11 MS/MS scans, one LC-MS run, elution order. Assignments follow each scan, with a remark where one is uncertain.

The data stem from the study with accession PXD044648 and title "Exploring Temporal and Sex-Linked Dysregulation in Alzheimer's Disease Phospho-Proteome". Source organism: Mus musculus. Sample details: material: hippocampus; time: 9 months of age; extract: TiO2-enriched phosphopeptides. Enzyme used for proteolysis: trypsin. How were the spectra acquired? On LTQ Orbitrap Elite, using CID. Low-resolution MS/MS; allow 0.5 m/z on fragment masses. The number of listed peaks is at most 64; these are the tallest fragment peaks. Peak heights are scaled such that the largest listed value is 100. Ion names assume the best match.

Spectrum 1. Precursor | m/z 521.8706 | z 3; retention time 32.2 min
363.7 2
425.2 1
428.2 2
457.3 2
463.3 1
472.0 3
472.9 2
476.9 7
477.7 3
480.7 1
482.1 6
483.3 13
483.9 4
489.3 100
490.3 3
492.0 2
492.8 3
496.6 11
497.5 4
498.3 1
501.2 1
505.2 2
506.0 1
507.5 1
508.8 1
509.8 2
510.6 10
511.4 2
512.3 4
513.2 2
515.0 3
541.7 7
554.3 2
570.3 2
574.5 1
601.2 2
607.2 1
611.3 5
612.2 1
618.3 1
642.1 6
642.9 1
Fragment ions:
y4: 482.1
y5 +E: 611.3
b10^2: 541.7
b8-98^2: 363.7
b10-98^2: 492.8
prec-98^3: 489.3
y5 isotope: 612.2
Best hit: KAEGAGT(+79.97)EEEGT(+79.97)PK
Match probability: 0.90
Chemical formula: C57H96N16O31P2
Calculated monoisotopic mass: 1562.5903 Da
Intensity explained: 54%
Backbone bonds with an ion: 2 of 13
Protein's organism: Mus musculus

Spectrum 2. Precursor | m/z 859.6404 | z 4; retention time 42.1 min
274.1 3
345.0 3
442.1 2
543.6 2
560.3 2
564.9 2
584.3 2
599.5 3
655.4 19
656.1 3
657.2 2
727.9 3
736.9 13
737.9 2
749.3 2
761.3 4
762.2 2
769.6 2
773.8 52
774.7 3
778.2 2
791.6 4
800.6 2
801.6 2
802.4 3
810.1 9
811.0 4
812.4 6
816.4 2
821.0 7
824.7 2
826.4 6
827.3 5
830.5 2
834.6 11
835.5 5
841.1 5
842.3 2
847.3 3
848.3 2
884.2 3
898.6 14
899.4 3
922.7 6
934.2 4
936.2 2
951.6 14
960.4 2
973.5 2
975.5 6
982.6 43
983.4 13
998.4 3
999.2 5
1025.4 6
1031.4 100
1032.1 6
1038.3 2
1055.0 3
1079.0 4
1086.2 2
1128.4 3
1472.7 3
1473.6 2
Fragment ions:
y6: 560.3
y9 +SEA: 847.3
y18^2: 898.6
y20^2 +PA: 982.6
y20^3: 655.4
y29^3: 951.6
y32^3 +PAA: 1031.4
b3 +SDA: 274.1
b4 +A: 345.0
b7 +PAA: 584.3
b16: 1472.7
b16^2: 736.9
b18^2 +PA: 821.0
y9 isotope: 848.3
b16 isotope: 1473.6
Best hit: SDAAPAASDSKPSSAEPAPSSKET(+79.97)PAASEAPSSAAK
Match probability: 0.35
Runners-up: SDAAPAASDSKPSSAEPAPSS(+79.97)KETPAASEAPSSAAK (confidence 0.20); SDAAPAASDSKPSSAEPAPS(+79.97)SKETPAASEAPSSAAK (confidence 0.20); SDAAPAASDSKPSSAEPAPSSKETPAAS(+79.97)EAPSSAAK (confidence 0.05)
Positional isomers that this scan does not fully resolve.
Protein's organism: Mus musculus

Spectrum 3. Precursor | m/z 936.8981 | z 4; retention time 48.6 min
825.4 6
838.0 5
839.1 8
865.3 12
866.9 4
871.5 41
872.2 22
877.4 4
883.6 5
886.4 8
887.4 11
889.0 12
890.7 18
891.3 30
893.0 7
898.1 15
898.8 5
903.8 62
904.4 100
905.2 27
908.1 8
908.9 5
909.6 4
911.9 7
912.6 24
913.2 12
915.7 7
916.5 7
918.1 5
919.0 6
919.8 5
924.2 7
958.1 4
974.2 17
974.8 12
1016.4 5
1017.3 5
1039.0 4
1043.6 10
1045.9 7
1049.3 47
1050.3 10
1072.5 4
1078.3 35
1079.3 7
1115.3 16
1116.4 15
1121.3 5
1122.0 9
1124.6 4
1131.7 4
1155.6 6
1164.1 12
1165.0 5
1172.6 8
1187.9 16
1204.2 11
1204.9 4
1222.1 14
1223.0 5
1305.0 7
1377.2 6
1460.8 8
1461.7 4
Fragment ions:
y29^3: 1078.3
y33^3: 1187.9
y7-18: 871.5
b9-18: 887.4
b10-98: 904.4
y20^2 or y32^3: 1164.1
prec-98^4: 912.6
Best hit: LAAGAES(+79.97)PQPASGNSPSEDDRSKSAPTS(+79.97)PC(+57.02)DQELK
Match probability: 0.40
Runners-up: LAAGAES(+79.97)PQPASGNSPSEDDRSKS(+79.97)APTSPC(+57.02)DQELK (confidence 0.10); LAAGAESPQPASGNS(+79.97)PSEDDRSKSAPTS(+79.97)PC(+57.02)DQELK (confidence 0.05); LAAGAES(+79.97)PQPASGNSPSEDDRS(+79.97)KSAPTSPC(+57.02)DQELK (confidence 0.05)
Positional isomers that this scan does not fully resolve.

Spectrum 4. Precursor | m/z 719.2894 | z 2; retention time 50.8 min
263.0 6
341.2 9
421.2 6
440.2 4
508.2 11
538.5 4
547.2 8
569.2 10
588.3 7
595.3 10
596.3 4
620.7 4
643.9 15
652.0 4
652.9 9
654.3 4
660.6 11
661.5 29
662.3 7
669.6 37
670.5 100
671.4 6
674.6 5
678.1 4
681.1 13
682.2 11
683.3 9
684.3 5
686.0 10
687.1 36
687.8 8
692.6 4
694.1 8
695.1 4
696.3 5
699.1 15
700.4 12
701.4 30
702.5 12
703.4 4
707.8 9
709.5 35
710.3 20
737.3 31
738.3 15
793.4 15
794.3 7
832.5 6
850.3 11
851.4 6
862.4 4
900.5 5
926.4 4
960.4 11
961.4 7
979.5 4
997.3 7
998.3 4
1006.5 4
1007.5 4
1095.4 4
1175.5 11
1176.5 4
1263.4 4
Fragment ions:
y3 +FVR: 421.2
y4 +S: 508.2
y5 +S: 595.3
y6 +T: 696.3
y7 +P: 793.4
y8 +S(+79.97): 960.4
y10 +SQ: 1175.5
y10^2: 588.3
b2 +DM(+15.99): 263.0
b11: 1263.4
y8-98: 862.4
y11-18^2: 652.9
b5-98: 547.2
prec-98^2: 670.5
y5 isotope: 596.3
y7 isotope: 794.3
y8 isotope: 961.4
y10 isotope: 1176.5
Best hit: DM(+15.99)SQS(+79.97)PTSSFVR
Match probability: 0.98
Chemical formula: C55H89N16O25PS
Calculated monoisotopic mass: 1436.5643 Da
Intensity explained: 32%
Backbone bonds with an ion: 8 of 11
Protein's organism: Mus musculus

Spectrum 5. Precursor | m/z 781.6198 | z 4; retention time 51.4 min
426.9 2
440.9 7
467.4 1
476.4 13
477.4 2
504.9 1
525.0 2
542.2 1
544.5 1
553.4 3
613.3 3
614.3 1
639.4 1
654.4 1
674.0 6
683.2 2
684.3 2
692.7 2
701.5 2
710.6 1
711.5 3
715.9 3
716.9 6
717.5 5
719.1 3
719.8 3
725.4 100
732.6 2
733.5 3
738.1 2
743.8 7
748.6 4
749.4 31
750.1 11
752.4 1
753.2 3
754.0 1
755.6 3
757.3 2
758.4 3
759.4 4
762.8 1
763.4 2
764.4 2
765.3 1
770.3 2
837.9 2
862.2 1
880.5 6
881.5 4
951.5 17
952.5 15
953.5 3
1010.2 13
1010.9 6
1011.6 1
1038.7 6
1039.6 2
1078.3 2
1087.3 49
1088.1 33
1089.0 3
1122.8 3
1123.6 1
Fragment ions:
y19^2: 1010.2
y21^2 +PG: 1087.3
y21^3: 725.4
b7: 613.3
b10 +PAV: 880.5
b10^2: 440.9
b11 +A: 951.5
b11^2: 476.4
b13^2 +PG: 553.4
b17^2: 750.1
b7 isotope: 614.3
b10 isotope: 881.5
Best hit: KAEAAAAPAVAPGPAQPGHVS(+79.97)PTPATTS(+79.97)PGEK
Match probability: 0.50
Runners-up: KAEAAAAPAVAPGPAQPGHVS(+79.97)PT(+79.97)PATTSPGEK (confidence 0.15); KAEAAAAPAVAPGPAQPGHVSPT(+79.97)PATTS(+79.97)PGEK (confidence 0.10); KAEAAAAPAVAPGPAQPGHVS(+79.97)PTPATT(+79.97)SPGEK (confidence 0.05)
Positional isomers that this scan does not fully resolve.

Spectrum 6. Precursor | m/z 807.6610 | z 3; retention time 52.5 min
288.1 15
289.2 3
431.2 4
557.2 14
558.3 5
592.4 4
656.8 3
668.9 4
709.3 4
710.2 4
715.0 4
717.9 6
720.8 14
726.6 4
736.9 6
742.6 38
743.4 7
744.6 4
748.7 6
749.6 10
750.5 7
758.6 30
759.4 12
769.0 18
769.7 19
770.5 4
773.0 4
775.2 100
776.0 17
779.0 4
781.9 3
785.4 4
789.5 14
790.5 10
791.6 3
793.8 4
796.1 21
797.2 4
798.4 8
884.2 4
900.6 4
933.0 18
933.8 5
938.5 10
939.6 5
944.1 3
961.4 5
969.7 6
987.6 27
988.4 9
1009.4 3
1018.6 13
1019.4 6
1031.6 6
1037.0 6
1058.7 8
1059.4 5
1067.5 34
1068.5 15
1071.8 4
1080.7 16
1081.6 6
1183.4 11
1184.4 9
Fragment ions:
y2 +LR: 288.1
y5 +GPD: 557.2
y12^2: 717.9
y15^2 +YSD: 900.6
y16^2 +S: 944.1
y17^2 +S: 987.6
y18^2 +V: 1037.0
y19^2 +S: 1080.7
y19^3: 720.8
y20^3 +N: 758.6
b7: 785.4
b16^2: 933.0
b19^2 +GPD: 1067.5
b20^3 +L: 749.6
y12-98^2: 668.9
y14-98^2: 769.7
y17-98^2: 938.5
y19-98^2: 1031.6
b4-17: 431.2
b19-98^2: 1018.6
b19-18^2 or b19-17^2: 1058.7
prec-98^3: 775.2
y5 isotope: 558.3
Best hit: FNSVSSYSDS(+79.97)RKSS(+79.97)GDGPDLR
Match probability: 0.45
Runners-up: FNSVSSYSDS(+79.97)RKS(+79.97)SGDGPDLR (confidence 0.25); FNSVSSYSDSRKS(+79.97)S(+79.97)GDGPDLR (confidence 0.25)
Positional isomers that this scan does not fully resolve.
Protein's organism: Mus musculus

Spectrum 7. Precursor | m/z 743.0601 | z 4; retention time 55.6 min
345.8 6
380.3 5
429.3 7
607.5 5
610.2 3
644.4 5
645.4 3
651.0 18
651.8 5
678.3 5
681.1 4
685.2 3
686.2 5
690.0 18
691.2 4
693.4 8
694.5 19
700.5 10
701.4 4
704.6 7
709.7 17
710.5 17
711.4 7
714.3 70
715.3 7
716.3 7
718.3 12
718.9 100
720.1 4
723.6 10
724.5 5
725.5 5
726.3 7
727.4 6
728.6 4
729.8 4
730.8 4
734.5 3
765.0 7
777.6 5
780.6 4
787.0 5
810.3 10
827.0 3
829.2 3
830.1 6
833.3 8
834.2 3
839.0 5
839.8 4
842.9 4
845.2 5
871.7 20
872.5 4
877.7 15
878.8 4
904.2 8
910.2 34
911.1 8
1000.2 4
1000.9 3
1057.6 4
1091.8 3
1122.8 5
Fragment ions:
y11^2: 651.0
y12^2 +V: 700.5
y13^2 +E: 765.0
y24^3: 910.2
b6: 726.3
y19-18^3: 710.5
y22-18^3: 810.3
y24-98^3: 877.7
prec-98^4: 718.9
Best hit: LQDS(+79.97)SDPDTGSEEEVSSRLS(+79.97)PPHSPR
Match probability: 0.45
Runners-up: LQDSS(+79.97)DPDTGSEEEVSSRLS(+79.97)PPHSPR (confidence 0.35); LQDS(+79.97)SDPDTGSEEEVSS(+79.97)RLSPPHSPR (confidence 0.05)
Positional isomers that this scan does not fully resolve.
Protein's organism: Mus musculus

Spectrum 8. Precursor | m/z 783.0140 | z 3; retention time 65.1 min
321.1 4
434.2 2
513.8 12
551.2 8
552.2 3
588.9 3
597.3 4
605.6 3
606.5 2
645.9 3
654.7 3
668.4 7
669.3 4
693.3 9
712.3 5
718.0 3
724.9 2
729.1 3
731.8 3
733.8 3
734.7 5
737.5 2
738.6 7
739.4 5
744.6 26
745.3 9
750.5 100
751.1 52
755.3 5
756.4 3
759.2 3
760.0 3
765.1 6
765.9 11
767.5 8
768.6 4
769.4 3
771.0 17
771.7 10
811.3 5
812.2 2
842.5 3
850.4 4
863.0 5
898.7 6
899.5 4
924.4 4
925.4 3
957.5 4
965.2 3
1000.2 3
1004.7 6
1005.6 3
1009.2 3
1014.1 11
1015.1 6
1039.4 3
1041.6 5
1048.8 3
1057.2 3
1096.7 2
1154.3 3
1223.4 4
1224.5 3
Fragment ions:
y3 +SSK: 321.1
y4 +L: 434.2
y6 +PH: 668.4
y7 +S: 755.3
y8 +S: 842.5
y10^2 +PS: 513.8
y11^2 +S(+79.97): 597.3
y13^2 +DD: 712.3
y19^2: 1041.6
b5: 551.2
b7 +PY: 811.3
b8 +I: 924.4
b9 +D: 1039.4
b17^2: 957.5
b18^2 +L: 1014.1
b11-98: 1223.4
b13-18^2 or b13-17^2: 744.6
prec-98^3: 750.5
b5 isotope: 552.2
y6 isotope: 669.3
y7 isotope: 756.4
b7 isotope: 812.2
b11-98 isotope: 1224.5
Best hit: HQDGLPYIDDS(+79.97)PSSSPHLSSK
Match probability: 0.85
Runners-up: HQDGLPYIDDSPS(+79.97)SSPHLSSK (confidence 0.05)
Positional isomers that this scan does not fully resolve.
Chemical formula: C97H148N27O39P
Calculated monoisotopic mass: 2346.0165 Da
Intensity explained: 49%
Backbone bonds with an ion: 12 of 20
Protein's organism: Mus musculus

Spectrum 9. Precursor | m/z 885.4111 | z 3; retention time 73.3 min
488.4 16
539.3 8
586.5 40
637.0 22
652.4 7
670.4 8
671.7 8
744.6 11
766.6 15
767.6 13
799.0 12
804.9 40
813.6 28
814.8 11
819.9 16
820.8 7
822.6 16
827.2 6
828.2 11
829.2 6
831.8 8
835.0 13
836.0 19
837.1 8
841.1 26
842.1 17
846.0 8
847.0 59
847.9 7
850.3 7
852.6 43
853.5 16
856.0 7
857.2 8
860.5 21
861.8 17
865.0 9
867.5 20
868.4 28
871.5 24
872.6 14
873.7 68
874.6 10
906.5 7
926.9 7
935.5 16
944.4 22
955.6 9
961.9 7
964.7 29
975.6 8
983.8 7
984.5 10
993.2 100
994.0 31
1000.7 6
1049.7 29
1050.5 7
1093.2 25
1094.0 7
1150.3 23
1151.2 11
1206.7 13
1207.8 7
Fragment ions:
y9: 975.6
y9^2: 488.4
y11^2 +PV: 586.5
y12^2 +T: 637.0
y15^2 +GGT: 744.6
y16^2 +S(+79.97): 828.2
y17^2 +S: 871.5
y19^2 +GE: 964.7
y20^2 +G: 993.2
y21^2 +L: 1049.7
y22^2 +S: 1093.2
y23^2 +N: 1150.3
y24^2 +L: 1206.7
y24^3: 804.9
b6: 670.4
y17-98^2: 822.6
y18-18^2: 926.9
b5-18: 539.3
b6-18: 652.4
b18-98^2: 819.9
prec-98^3: 852.6
Best hit: ELLNSLGGESS(+79.97)GGTTPVGSFHTEAAR
Match probability: 0.45
Runners-up: ELLNSLGGES(+79.97)SGGTTPVGSFHTEAAR (confidence 0.35); ELLNSLGGESSGGTT(+79.97)PVGSFHTEAAR (confidence 0.10); ELLNSLGGESSGGT(+79.97)TPVGSFHTEAAR (confidence 0.05)
Positional isomers that this scan does not fully resolve.
Protein's organism: Mus musculus

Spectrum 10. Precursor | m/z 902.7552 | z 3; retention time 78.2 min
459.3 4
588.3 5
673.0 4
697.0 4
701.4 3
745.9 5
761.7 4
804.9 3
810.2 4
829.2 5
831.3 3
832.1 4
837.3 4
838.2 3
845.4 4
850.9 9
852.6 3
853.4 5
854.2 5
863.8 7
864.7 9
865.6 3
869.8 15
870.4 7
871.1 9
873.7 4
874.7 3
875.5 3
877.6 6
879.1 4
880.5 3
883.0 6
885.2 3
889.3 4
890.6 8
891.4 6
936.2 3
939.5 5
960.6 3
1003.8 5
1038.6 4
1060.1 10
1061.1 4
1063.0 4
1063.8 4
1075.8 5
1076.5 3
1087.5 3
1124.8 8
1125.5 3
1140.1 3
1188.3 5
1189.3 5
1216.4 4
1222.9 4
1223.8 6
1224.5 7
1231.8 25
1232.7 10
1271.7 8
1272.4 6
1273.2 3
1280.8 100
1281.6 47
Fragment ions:
y4: 459.3
y5 +E: 588.3
y6 +L: 701.4
y9 +EEQ: 1087.5
b13^2: 745.9
b16^2 +EEE: 939.5
b18^2 +QL: 1060.1
b22^2: 1280.8
b13-98^2: 697.0
b19-98^2: 1075.8
b22-98^2: 1231.8
b22-18^2: 1271.7
Best hit: RVPS(+79.97)PVSSEDDLQEEEQLEQAIK
Match probability: 0.65
Runners-up: RVPSPVS(+79.97)SEDDLQEEEQLEQAIK (confidence 0.15); RVPSPVSS(+79.97)EDDLQEEEQLEQAIK (confidence 0.15)
Positional isomers that this scan does not fully resolve.
Protein's organism: Mus musculus

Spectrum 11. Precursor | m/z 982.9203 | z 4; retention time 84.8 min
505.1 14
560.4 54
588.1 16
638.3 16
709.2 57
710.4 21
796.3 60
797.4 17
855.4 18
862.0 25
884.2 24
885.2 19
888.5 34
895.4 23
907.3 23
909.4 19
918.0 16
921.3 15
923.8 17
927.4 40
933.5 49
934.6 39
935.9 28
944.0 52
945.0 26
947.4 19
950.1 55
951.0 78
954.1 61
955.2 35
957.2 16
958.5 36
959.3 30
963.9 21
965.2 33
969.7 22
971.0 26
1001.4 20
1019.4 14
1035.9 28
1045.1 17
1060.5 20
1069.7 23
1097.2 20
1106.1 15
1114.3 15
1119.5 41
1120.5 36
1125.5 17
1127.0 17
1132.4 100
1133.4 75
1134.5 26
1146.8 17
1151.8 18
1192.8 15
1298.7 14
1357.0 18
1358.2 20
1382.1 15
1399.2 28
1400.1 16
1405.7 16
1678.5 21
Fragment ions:
y5: 505.1
y7 +GF: 709.2
y8 +S: 796.3
y9 +L: 909.4
y11 +PL: 1119.5
y11^2: 560.4
y25^2: 1399.2
b10: 1019.4
b11 +I: 1132.4
b25^2: 1405.7
b9-17: 855.4
b10-18: 1001.4
prec-98^4: 958.5
y7 isotope: 710.4
y8 isotope: 797.4
y11 isotope: 1120.5
b11 isotope: 1133.4
Best hit: LPQSGSQSSM(+15.99)IPS(+79.97)PPEDDEEEDNDEPLLSGFGDVSK
Match probability: 0.85
Chemical formula: C160H247N40O71PS
Calculated monoisotopic mass: 3927.6405 Da
Intensity explained: 34%
Backbone bonds with an ion: 7 of 35
Protein's organism: Mus musculus